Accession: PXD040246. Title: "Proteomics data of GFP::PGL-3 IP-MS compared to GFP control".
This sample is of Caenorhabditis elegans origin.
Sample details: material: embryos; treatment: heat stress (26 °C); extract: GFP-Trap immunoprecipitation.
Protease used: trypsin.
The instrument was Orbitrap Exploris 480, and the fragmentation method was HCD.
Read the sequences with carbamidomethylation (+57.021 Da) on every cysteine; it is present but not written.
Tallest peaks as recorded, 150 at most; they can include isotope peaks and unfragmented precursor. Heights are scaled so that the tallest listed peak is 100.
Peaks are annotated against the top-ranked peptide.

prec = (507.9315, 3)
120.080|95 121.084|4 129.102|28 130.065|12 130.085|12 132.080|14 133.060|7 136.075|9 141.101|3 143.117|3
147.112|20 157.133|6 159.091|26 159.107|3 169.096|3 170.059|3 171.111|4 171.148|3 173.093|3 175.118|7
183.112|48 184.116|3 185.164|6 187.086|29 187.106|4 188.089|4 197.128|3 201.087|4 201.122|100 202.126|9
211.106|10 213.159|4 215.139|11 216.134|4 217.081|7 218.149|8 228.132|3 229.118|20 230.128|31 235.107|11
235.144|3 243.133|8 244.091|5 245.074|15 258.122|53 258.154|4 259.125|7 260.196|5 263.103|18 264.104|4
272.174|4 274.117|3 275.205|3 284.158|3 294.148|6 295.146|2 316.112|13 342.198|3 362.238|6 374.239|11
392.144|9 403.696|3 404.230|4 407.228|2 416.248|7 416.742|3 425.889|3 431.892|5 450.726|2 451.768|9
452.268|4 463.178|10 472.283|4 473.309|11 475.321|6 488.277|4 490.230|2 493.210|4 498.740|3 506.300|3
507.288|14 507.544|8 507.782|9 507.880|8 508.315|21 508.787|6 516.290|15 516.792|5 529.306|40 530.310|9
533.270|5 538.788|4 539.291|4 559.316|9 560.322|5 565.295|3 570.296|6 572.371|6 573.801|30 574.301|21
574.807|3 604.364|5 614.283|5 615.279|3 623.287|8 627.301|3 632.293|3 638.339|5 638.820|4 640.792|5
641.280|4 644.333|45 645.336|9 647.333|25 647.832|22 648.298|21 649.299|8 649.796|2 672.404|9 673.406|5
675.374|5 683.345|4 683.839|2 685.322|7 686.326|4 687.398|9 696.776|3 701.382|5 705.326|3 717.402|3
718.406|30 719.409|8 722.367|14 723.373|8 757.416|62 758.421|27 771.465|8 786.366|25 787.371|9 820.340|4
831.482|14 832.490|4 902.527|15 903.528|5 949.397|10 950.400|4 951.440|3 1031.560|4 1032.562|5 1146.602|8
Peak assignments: 120.080 is imm(F); 121.084 is imm(F)+i; 129.102 is y1-18; 130.085 is y1-17; 147.112 is y1; 201.122 is a2; 202.126 is a2+i; 211.106 is b2-18; 229.118 is b2; 275.205 is y2; 316.112 is internal DEA; 362.238 is y3; 392.144 is internal FDE; 416.248 is y7(2+); 431.892 is y11(3+); 451.768 is y8(2+); 452.268 is y8(2+)+i; 463.178 is internal FDEA; 475.321 is y4; 516.290 is y9(2+); 516.792 is y9(2+)+i; 565.295 is y10-17(2+); 573.801 is y10(2+); 574.301 is y10(2+)+i; 574.807 is y10(2+)+2i; 604.364 is y5; 638.820 is y11-17(2+); 647.333 is y11(2+); 647.832 is y11(2+)+i; 701.382 is y6-17; 718.406 is y6; 719.409 is y6+i; 786.366 is b7-18; 787.371 is b7-18+i; 831.482 is y7; 832.490 is y7+i; 902.527 is y8; 903.528 is y8+i; 1031.560 is y9; 1032.562 is y9+i; 1146.602 is y10
Likeliest peptide: EVFDEAINELSKK (99%)
Chemical formula: C67H108N16O24; Explained intensity: 40%; Bonds covered: 11 of 12; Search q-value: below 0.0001; Source protein: DNA replication licensing factor mcm-4 (mcm-4, Q95XQ8); Position in protein: 795-807; Taxon: Caenorhabditis elegans; Observed mass: 1520.773 Da